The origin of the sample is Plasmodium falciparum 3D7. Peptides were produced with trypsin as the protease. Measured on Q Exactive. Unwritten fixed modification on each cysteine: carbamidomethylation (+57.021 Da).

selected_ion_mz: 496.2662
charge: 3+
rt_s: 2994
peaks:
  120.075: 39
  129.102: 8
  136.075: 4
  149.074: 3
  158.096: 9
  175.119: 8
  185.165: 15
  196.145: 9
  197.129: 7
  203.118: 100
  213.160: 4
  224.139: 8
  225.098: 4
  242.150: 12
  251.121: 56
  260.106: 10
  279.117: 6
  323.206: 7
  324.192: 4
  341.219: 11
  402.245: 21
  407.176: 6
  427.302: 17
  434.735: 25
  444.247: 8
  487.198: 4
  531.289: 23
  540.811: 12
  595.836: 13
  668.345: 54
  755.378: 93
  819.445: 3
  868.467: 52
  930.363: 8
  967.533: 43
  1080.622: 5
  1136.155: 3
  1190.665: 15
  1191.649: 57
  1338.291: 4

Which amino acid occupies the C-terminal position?
Arginine (R)

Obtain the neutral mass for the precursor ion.
1485.777 Da [(m/z − 1.00728) × 3].

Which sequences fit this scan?
FMQLVISHEGGIR [almost certain, 99%]

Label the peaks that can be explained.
[(755.378, "y7"), (1191.649, "y11-NH3"), (251.121, "a2"), (668.345, "y6"), (868.467, "y8"), (967.533, "y9"), (434.735, "y8^2"), (531.289, "y5"), (402.245, "y4"), (1190.665, "y11-H2O"), (185.165, "int(LV-CO)"), (595.836, "y11-H2O^2"), (540.811, "y10^2"), (242.150, "int(QL)"), (341.219, "int(QLV)"), (260.106, "int(MQ)"), (175.119, "y1"), (279.117, "b2"), (407.176, "b3"), (1080.622, "y10"), (213.160, "int(LV)"), (225.098, "int(SH)"), (819.445, "b7")]

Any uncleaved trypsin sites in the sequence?
Missed sites: 0.

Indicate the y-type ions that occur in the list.
y1, y4, y5, y6, y7, y8, y9 and y10.

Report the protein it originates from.
Myosin-A (MyoA, Q8IDR3), residues 251 to 263.

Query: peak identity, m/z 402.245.
The peak at m/z 402.245 belongs to y4, i.e. the last 4 residues (GGIR), charge 1+.